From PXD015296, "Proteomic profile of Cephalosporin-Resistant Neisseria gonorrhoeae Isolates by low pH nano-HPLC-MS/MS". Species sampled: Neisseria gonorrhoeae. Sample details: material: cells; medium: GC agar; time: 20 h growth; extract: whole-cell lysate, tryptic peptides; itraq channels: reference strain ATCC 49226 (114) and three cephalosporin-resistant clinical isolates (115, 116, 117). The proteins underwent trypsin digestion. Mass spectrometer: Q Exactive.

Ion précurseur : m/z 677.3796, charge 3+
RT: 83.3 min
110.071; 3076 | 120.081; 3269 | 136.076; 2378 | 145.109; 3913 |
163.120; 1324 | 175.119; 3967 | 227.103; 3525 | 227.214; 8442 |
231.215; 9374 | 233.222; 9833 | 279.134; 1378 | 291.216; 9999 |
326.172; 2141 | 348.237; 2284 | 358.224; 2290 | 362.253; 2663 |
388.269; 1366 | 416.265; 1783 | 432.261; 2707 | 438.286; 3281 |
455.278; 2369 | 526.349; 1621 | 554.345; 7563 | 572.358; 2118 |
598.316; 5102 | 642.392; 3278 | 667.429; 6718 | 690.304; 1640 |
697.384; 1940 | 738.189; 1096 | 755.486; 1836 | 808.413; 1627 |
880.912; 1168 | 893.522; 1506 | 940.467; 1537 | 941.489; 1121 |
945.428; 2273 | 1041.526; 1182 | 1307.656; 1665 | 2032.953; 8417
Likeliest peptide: [iTRAQ4plex]-VNPVIPEVVNQVC[Carbamidomethyl]FK[iTRAQ4plex] - 90%
Molecular formula: C87[13C]6H152N22[15N]2O24S
Monoisotopic mass: 2029.1274 Da
Share of listed intensity explained: 40%
Bond coverage: 9 of 14
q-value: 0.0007
Measured neutral mass: 2029.117 Da
Matched peaks: {"120.081": "imm. F", "145.109": "tag ion", "291.216": "y1", "326.172": "internal PEV", "358.224": "b2", "438.286": "y2", "455.278": "b3", "526.349": "a4", "554.345": "b4", "598.316": "y3", "667.429": "b5", "697.384": "y4", "808.413": "y5-NH3", "893.522": "b7"}